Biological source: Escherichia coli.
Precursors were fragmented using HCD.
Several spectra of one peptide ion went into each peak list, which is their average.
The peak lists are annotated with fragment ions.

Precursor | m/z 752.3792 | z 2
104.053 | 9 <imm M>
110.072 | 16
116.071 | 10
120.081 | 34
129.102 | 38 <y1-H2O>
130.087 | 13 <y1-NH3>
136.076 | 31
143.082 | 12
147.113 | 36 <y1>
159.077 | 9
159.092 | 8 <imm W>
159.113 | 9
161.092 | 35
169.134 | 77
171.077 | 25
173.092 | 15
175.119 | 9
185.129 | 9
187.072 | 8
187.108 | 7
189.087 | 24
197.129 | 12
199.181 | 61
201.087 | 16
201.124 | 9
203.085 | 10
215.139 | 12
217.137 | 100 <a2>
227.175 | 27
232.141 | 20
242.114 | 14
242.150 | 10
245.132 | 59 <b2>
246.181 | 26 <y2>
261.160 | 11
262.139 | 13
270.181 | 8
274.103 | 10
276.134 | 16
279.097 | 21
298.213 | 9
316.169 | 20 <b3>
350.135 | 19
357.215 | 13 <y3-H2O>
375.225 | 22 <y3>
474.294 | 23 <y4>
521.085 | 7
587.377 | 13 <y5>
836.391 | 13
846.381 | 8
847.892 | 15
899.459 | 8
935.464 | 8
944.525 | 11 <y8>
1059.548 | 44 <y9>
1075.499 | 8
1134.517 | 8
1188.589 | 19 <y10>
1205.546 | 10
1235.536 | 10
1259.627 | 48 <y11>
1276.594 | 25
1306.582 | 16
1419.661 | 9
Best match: LMAEN[Deamidated]GNWLVEVK
Estimated probability: 98%
Alternatives: -
Mods: deamidation on N5; Calculated mass: 1502.7439 Da; Bond coverage: 9 of 12